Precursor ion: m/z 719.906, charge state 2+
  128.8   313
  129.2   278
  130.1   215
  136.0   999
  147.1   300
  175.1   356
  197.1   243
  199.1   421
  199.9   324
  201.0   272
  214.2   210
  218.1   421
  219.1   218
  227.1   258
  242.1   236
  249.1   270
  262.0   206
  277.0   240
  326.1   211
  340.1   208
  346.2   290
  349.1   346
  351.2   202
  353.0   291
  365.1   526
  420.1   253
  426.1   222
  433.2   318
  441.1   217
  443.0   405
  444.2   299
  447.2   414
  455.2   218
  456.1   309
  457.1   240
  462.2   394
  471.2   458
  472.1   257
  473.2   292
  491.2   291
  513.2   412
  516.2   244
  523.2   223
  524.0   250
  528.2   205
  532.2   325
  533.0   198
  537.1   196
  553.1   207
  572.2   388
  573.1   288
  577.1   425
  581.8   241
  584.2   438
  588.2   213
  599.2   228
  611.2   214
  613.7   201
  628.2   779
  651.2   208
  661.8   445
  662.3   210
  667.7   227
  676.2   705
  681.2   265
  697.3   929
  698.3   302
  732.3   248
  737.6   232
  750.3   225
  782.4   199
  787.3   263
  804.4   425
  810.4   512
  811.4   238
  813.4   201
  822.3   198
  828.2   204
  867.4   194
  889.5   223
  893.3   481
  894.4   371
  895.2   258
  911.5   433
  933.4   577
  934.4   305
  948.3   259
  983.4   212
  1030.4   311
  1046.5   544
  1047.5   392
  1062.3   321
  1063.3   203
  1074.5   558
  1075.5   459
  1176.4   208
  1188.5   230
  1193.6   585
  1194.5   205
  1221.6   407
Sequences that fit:
- RAGADLILTYFAK 99%
Mods: none
Matched intensity: 24%
Backbone bonds with an ion: 8 of 12
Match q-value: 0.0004
Protein match: Delta-aminolevulinic acid dehydratase (Tery_4608, Q10VZ2)
Protein's organism: Trichodesmium erythraeum
Observed mass: 1437.797 Da
Residues whose order the peaks leave open: R1-D5
Peak identities:
136.0 immonium Y
697.3 b7
1074.5 b10
365.1 y3
810.4 b8
1075.5 b10 M+1
471.2 b5
584.2 b6
911.5 b9
218.1 y2
1221.6 b11
698.3 b7 M+1
147.1 y1
811.4 b8 M+1
611.2 y5-18 or b11^2+
528.2 y4
782.4 a8

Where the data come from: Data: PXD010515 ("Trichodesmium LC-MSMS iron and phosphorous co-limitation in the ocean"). This sample is of Trichodesmium erythraeum IMS101 origin. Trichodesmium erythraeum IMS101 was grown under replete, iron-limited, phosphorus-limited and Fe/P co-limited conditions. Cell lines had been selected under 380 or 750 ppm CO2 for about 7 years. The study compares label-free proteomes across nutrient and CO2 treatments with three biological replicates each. Experimental condition: strain: IMS101. Protease used: trypsin. For these measurements the instrument was Orbitrap Fusion. Low-resolution MS/MS; allow 0.5 m/z on fragment masses.